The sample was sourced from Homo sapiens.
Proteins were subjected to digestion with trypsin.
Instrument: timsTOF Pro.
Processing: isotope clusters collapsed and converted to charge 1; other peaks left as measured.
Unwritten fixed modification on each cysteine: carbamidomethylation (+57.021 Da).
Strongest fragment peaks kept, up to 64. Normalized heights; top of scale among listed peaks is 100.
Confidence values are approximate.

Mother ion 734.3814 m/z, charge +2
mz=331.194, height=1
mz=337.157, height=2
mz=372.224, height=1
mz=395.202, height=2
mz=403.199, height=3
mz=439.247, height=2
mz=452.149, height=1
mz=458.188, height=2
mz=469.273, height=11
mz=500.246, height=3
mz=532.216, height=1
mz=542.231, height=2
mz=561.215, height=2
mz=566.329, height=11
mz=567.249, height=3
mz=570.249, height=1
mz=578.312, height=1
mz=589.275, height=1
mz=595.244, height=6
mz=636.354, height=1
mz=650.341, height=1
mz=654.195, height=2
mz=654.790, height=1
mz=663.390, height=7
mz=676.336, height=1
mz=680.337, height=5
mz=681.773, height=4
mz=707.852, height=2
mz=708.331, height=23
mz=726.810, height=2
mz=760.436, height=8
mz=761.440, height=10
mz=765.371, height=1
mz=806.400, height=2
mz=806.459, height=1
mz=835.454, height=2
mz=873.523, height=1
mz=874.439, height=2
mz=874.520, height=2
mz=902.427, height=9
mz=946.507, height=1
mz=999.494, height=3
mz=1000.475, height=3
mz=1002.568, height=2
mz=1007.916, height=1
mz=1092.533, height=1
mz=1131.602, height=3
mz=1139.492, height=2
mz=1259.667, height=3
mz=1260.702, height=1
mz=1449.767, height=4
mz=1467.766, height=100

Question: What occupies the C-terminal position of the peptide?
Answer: K = lysine.

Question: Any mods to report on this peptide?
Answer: No, none to report.

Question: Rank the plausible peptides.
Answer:
- HAQEELPPPPPQK | confident, 99%

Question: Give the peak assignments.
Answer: 1467.766 = precursor; 708.331 = b6; 566.329 = y5; 469.273 = y4; 902.427 = b8; 760.436 = y7; 663.390 = y6; 595.244 = b5; 680.337 = a6; 500.246 = b9^2; 1131.602 = y10; 403.199 = b7^2; 567.249 = a5; 1259.667 = y11; 999.494 = b9; 874.439 = a8; 337.157 = b3; 458.188 = int AQEE; 1002.568 = y9; 372.224 = y3; 873.523 = y8

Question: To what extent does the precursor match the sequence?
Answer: Expected m/z 734.3832; deviation -2.4 ppm.

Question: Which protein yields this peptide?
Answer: Dystrophin (DMD, P11532), residues 698 to 710.

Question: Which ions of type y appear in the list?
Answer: y3, y4, y5, y6, y7, y8, y9, y10 and y11.